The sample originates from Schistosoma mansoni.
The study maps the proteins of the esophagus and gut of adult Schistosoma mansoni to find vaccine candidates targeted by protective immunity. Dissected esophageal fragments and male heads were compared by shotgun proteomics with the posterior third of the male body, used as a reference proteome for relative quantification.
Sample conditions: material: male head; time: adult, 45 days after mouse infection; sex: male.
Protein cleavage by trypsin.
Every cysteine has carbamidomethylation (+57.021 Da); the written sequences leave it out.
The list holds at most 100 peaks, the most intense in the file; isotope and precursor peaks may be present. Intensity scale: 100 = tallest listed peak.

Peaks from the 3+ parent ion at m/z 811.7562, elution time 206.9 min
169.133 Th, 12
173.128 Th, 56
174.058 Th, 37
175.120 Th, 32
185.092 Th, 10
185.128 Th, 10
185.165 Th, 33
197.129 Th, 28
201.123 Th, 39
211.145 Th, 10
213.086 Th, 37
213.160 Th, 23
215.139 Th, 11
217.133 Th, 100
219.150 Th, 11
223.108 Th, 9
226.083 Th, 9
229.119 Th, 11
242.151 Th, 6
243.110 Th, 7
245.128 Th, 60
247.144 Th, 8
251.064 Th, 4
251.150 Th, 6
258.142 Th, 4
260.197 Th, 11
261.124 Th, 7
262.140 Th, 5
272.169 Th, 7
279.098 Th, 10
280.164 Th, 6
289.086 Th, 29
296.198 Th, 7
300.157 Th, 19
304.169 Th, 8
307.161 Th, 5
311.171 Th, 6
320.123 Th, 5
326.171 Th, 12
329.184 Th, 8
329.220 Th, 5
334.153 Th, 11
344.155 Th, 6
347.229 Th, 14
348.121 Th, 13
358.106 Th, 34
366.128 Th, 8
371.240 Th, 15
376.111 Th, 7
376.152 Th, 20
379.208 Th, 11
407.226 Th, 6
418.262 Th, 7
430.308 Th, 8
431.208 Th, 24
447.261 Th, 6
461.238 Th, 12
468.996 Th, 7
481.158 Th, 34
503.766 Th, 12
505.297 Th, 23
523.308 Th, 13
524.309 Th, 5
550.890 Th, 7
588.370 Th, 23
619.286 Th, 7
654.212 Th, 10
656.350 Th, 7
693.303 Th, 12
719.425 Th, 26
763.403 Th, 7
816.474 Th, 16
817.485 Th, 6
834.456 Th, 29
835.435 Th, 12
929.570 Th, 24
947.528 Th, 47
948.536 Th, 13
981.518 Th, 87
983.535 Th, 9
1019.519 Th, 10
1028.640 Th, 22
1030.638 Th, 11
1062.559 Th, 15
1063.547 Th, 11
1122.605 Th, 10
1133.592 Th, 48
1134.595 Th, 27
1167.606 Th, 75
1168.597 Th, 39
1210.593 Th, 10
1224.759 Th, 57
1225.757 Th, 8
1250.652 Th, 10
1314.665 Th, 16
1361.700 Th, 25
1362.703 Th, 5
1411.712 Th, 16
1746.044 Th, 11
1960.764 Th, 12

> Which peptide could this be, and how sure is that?
[+42.0106]-MDSYDVITNQPVVIDIGTGILK
Match confidence: 99%

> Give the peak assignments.
| m/z | ion |
|---|---|
| 260.197 | y(2) |
| 430.308 | y(4) |
| 588.370 | y(6) |
| 816.474 | y(8) |
| 929.570 | y(9) |
| 1028.640 | y(10) |
| 1224.759 | y(12) |
| 174.058 | b(1) |
| 289.086 | b(2) |
| 376.111 | b(3) |
| 654.212 | b(5) |
| 358.106 | b(3)-H2O |
| 348.121 | a(3) |
| 817.485 | y(8) isotope |
| 1225.757 | y(12) isotope |
Probable second peptide in the scan: VLPFWFDTISASIK (2+), giving b(2) 213.160, y(3) 347.229, y(5) 505.297, y(8) 834.456, y(10) 1167.606